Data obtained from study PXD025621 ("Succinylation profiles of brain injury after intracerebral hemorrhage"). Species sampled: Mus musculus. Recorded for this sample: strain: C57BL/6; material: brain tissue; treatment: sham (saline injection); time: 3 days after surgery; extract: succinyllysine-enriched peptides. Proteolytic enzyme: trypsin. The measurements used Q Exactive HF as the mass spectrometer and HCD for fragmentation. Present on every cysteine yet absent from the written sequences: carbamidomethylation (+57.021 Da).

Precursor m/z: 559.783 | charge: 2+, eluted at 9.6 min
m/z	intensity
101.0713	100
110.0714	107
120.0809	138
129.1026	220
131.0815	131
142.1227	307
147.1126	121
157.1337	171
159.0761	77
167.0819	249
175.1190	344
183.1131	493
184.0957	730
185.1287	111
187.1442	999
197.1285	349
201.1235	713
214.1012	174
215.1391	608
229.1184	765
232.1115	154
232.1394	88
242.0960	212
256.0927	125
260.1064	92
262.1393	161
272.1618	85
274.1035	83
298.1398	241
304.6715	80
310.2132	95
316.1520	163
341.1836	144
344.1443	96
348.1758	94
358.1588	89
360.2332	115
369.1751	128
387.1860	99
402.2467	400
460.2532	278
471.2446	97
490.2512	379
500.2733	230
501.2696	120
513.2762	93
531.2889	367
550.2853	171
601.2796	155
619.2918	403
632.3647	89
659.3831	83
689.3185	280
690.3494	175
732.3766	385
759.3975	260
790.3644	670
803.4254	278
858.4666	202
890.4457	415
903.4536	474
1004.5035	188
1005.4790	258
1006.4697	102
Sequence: LDSALEK(succ)DK
Est. probability: 99%
Runners-up: nothing close
Mods: succinylation on K7; Molecular formula: C47H79N11O20; Calculated mass: 1117.5503 Da; Species: Mus musculus; Observed mass: 1117.551 Da
Annotation: y1-H2O+ = 129.1026, y1+ = 147.1126, a2+ = 201.1235, b2+ = 229.1184, int(DSA-H2O) = 256.0927, y2+ = 262.1393, int(SAL) = 272.1618, int(DSA) = 274.1035, b3-H2O+ = 298.1398, b3+ = 316.1520, b4-H2O+ = 369.1751, b4+ = 387.1860, int(LEK(succ)) = 471.2446, y3+ = 490.2512, b5+ = 500.2733, y4-H2O+ = 601.2796, y4+ = 619.2918, y5+ = 732.3766, y7+ = 890.4457, y8+ = 1005.4790